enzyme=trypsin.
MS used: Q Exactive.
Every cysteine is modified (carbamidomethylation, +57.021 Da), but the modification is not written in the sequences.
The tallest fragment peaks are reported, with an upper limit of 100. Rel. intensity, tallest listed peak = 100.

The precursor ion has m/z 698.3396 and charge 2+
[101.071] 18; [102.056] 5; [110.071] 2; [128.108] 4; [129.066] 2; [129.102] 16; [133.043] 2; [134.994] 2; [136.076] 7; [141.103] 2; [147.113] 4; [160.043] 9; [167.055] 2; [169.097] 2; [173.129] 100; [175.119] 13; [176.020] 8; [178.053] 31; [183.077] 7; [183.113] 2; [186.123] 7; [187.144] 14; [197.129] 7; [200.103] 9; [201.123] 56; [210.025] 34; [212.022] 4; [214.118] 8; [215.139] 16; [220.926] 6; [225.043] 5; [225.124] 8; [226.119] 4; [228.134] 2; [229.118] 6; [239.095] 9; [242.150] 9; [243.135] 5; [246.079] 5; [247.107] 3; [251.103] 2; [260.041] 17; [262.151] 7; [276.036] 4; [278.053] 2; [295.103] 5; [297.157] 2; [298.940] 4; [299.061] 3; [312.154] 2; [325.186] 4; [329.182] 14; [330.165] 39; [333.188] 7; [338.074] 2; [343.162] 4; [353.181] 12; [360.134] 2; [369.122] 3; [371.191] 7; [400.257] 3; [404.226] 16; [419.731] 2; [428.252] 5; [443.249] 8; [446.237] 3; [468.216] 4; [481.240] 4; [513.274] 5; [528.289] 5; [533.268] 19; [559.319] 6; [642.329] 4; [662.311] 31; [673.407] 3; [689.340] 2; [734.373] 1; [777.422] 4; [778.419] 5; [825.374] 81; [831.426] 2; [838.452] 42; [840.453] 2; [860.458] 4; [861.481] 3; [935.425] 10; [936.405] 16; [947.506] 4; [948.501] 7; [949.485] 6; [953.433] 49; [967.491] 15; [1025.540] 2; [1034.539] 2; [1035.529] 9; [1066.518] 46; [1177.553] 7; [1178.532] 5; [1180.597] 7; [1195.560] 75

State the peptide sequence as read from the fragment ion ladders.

In neutral form, the 2+ precursor at m/z 698.3396 has a mass of 1394.665 Da.

y-ion series, C-terminus onward, starting at 19.018 (water plus a proton):
y1 175.119: +156.101 = R
y2 262.151: +87.032 = S
y3 333.188: +71.037 = A
y4 404.226: +71.038 = A
y5 533.268: +129.042 = E
y6 662.311: +129.043 = E
y7 825.374: +163.063 = Y
y8 953.433: +128.059 = Q
y9 1066.518: +113.085 = L/I
y10 1195.560: +129.042 = E
Subtracting the last y ion from MH+: 200.11 = a gap, perhaps L/I + S, or T + V

b ladder (N-terminus first), start = proton (1.007):
b2 201.123: +200.116 = a gap, perhaps L/I + S, or T + V
b3 330.165: +129.042 = E
b4 443.249: +113.084 = L/I
b6 734.373: +291.124 = a gap, perhaps Q + Y

So far the sequence reads [200.116 Da]ELQYEEAASR, with masses in place of the unread parts. Each L may be isoleucine.

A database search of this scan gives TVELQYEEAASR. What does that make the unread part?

200.116 Da is TV, whose residues add up to 200.116.
Total: 1394.668 Da calculated, 1394.665 Da from the precursor.

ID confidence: almost certain
Marked peaks: a2 at 173.13; y7 at 825.37; y10 at 1195.56; b2 at 201.12; y8 at 953.43; y9 at 1066.52; b3 at 330.17; y6 at 662.31; y5 at 533.27; Q immonium at 101.07; int EL-CO at 215.14; y8-NH3 at 936.41; y4 at 404.23; y1 at 175.12; int ELQ-H2O at 353.18; y8-H2O at 935.43; int LQ at 242.15; b4 at 443.25; int EL-H2O at 225.12; y2 at 262.15; Y immonium at 136.08; int ELQ at 371.19; y10-H2O at 1177.55; y3 at 333.19; int VE at 229.12; y10-NH3 at 1178.53; int EL at 243.14; E immonium at 102.06; y8-H2O++ at 468.22; b3-H2O at 312.15; b2-H2O at 183.11; precursor-H2O++ at 689.34; b6 at 734.37